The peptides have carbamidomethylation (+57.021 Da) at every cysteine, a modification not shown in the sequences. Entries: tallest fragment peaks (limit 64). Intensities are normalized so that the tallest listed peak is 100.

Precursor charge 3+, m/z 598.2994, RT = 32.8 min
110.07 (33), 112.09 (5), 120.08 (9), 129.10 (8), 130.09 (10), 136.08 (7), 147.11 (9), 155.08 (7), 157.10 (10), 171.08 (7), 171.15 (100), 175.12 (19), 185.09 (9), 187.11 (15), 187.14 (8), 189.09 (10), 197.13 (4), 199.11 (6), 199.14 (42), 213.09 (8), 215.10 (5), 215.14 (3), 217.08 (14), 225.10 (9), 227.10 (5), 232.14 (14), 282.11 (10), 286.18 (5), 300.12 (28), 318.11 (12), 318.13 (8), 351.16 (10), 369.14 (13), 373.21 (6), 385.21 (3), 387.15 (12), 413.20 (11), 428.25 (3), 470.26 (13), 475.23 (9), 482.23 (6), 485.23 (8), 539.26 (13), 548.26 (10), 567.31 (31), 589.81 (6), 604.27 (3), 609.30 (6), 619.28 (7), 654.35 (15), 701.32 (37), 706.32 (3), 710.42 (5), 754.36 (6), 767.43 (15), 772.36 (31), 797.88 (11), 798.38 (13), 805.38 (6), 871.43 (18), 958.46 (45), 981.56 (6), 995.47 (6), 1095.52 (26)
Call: VVSPDSIHSVAPENEGR
Chance of being right: 99%
PTMs: none
Formula: C75H121N23O28
Bonds covered: 11 of 16
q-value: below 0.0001
Protein: Transmembrane protein 43 (TMEM43, Q9BTV4)
Neutral mass: 1791.876 Da
Peptide ends: one end was not made by the enzyme
Fragment ions: 110.07 imm. H, 112.09 imm. R-NH3, 157.10 internal SP-CO, 171.15 a2, 175.12 y1, 185.09 internal SP, 187.11 internal VS, 199.11 internal PE-CO, 199.14 b2, 213.09 internal PD, 225.10 internal HS, 227.10 internal PE, 232.14 y2, 282.11 internal SPD-H2O, 286.18 b3, 300.12 internal SPD, 351.16 y6++, 387.15 internal SPDS, 413.20 internal PDSI, 475.23 y4, 539.26 y10-H2O++, 548.26 y10++, 604.27 y5, 701.32 y6, 754.36 y14++, 772.36 y7, 797.88 y15++, 798.38 y15++ isotope, 871.43 y8, 958.46 y9, 1095.52 y10

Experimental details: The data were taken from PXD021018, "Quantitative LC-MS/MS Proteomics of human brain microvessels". Organism(s): Homo sapiens. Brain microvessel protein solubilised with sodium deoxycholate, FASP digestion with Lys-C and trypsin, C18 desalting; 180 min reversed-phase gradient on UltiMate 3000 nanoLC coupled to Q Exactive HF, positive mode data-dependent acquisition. The sample: material: brain microvessels; extract: tryptic peptides (FASP). The peptides result from digestion with trypsin. Run on Q Exactive HF, fragmented with HCD.